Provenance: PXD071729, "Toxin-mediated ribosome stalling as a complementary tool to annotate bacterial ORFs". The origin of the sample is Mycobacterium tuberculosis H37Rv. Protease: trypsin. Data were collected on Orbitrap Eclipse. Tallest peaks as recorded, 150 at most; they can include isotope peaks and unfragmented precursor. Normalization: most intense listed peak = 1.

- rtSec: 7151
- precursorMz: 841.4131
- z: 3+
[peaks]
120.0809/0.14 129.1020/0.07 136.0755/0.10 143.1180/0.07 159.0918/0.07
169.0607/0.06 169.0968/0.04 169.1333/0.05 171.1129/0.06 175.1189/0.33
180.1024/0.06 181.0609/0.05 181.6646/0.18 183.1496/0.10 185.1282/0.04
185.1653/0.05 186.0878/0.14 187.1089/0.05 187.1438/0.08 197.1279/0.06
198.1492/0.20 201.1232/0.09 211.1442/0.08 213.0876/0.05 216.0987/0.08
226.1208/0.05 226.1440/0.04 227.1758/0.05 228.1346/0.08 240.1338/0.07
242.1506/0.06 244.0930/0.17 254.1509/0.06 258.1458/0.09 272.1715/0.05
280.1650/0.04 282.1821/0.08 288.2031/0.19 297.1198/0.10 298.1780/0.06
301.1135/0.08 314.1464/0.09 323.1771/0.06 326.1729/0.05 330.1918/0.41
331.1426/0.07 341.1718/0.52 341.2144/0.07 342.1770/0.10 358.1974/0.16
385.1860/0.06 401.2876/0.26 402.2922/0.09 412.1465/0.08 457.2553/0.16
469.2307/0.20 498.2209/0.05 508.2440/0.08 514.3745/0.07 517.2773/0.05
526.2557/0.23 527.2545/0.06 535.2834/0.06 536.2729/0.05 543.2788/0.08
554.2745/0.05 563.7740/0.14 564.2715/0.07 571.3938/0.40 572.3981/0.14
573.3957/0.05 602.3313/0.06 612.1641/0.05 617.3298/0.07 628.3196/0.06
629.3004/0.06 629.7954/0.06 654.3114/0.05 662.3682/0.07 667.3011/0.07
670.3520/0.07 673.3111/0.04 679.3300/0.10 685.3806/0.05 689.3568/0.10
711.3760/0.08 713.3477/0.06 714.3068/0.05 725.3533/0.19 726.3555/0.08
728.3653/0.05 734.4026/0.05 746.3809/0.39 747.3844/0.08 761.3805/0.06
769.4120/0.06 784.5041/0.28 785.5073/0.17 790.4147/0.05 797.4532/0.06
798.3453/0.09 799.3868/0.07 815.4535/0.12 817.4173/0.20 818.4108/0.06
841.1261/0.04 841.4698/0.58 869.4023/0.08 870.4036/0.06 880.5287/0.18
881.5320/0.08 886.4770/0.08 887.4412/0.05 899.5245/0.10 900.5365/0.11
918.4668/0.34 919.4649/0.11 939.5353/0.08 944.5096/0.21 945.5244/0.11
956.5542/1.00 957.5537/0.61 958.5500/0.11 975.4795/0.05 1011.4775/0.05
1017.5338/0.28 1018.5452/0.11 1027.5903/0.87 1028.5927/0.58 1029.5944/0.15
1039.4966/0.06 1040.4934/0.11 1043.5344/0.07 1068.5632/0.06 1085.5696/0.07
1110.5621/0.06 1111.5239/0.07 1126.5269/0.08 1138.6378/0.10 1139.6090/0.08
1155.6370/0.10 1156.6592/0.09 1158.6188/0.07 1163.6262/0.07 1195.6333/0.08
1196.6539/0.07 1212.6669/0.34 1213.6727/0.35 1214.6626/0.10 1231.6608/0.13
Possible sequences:
1. QMAVWEAAGVTMMVVTAGSAEQVR (0.90)
Modified residues: none; Formula: C107H176N30O34S3; Calculated mass: 2521.2127 Da; Matched intensity: 13%; Bond coverage: 9 of 23; Source protein: Putative coenzyme F420-dependent oxidoreductase Rv3520c (Rv3520c, O53565); Protein's organism: Mycobacterium tuberculosis; Order not fixed by the main ion series: Q1-A3, V4-A8, G9-V14, A20-V23
Peak labels:
ion	m/z
imm(W)	159.09
y1	175.12
b3	331.14
y5	602.33
y6	689.36
y7-H2O	728.37
y7	746.38
y7 isotope	747.38
y8	817.42
y16++	818.41
b8-H2O	869.40
b8-H2O isotope	870.40
y9	918.47
y9 isotope	919.46
y10	1017.53
y10 isotope	1018.55
b11-H2O	1126.53